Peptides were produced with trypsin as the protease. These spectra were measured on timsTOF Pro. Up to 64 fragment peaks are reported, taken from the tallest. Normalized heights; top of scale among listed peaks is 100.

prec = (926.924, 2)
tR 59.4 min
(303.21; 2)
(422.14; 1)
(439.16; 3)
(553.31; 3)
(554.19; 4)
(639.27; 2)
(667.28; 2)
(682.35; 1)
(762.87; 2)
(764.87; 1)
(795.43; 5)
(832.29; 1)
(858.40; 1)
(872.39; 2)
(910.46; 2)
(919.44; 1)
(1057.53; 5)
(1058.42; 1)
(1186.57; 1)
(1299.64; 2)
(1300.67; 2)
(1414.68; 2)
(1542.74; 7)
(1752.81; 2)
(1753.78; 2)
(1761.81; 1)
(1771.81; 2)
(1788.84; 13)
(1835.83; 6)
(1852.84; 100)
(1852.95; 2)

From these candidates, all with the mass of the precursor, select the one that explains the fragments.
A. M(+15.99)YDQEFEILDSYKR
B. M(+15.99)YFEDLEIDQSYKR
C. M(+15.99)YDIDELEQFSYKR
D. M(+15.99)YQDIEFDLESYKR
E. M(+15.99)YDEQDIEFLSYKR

D, peptide M(+15.99)YQDIEFDLESYKR.

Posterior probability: 99%
Ion assignments:
1852.84 prec
1542.74 y12
795.43 y6
1057.53 y8
554.19 b4
439.16 b3
553.31 y4
667.28 b5
303.21 y2
910.46 y7
1299.64 y10
1414.68 y11
762.87 y12-H2O^2+
1186.57 y9
682.35 y5
1058.42 b8
422.14 b3-NH3